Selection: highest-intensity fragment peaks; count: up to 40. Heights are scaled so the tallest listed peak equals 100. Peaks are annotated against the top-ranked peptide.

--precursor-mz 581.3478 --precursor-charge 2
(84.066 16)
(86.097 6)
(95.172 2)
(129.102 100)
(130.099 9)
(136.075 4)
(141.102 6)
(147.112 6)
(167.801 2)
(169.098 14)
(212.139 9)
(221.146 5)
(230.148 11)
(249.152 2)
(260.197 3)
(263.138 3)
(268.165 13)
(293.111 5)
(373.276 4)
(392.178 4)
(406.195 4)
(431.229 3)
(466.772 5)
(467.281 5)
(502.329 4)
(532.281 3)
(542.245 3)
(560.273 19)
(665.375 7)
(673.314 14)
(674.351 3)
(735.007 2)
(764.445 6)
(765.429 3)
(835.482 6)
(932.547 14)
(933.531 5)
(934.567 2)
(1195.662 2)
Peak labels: y1 147.112, y2 260.197, y3 373.276, y4 502.329, y5 665.375, y6 764.445, y7 835.482, y8 932.547, y8^2 466.772, b2 230.148, b5^2 249.152, y1-18 129.102, b2-18 212.139, int. PAV 268.165, int. VYE 392.178, int. YEI 406.195, imm L/I 86.097, imm Y 136.075
Best hit: TKPAVYEILK
Chance of being right: 99%
PTMs: none
Molecular formula: C55H92N12O15
Mass error: +0.5 ppm
Protein: Pseudouridine synthase (rluB, A0A0H2ZM97)
Position in protein: 158-167
Observed mass: 1160.681 Da

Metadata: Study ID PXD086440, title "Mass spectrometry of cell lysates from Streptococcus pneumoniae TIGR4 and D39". Organisms in this study: Streptococcus pneumoniae TIGR4 and Streptococcus pneumoniae D39. Experimental condition: strain: TIGR4; genotype: wild type; material: cell lysate; extract: size-exclusion fractions 4-5, >10 kDa, SDS-PAGE band. Protein cleavage by trypsin. The instrument was Q Exactive HF.